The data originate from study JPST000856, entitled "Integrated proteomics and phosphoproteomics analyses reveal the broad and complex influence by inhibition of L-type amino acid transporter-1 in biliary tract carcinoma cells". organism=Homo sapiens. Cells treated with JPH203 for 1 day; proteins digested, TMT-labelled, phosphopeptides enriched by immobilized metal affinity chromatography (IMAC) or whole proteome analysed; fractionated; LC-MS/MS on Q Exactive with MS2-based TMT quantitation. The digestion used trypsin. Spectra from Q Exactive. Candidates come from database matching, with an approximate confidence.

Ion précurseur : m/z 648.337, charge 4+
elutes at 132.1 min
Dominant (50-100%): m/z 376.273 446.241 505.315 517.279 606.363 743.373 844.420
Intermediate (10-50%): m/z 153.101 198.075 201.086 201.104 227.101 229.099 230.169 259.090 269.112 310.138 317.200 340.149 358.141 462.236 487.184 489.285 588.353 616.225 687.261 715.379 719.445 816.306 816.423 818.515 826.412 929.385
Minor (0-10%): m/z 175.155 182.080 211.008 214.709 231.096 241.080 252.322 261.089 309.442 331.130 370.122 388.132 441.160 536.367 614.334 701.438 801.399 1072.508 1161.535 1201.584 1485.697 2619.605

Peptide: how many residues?
The peptide has 19 residues.

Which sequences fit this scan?
[+229.1629]-SEAPETPMEEEAELVLTEK[+229.1629] (99%)

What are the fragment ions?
{"internal EA": 201.09, "internal PM-CO": 201.10, "internal PE": 227.10, "internal PM": 229.10, "cleaved tag": 230.17, "internal ET": 231.10, "internal EE-H2O": 241.08, "internal EE": 259.09, "internal ME": 261.09, "b1": 317.20, "internal PME": 358.14, "internal EEE-H2O": 370.12, "y1": 376.27, "internal EEE": 388.13, "b2": 446.24, "internal PMEE": 487.18, "a3": 489.29, "y2": 505.32, "b3": 517.28, "y3-H2O": 588.35, "y3": 606.36, "b4": 614.33, "internal PMEEE": 616.23, "internal PMEEEA": 687.26, "y4-H2O": 701.44, "a5": 715.38, "y4": 719.45, "b5": 743.37, "y12-H2O++": 816.42, "y5": 818.52, "b6-H2O": 826.41, "b6": 844.42, "b8": 1072.51}

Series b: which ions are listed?
b1, b2, b3, b4, b5, b6 and b8.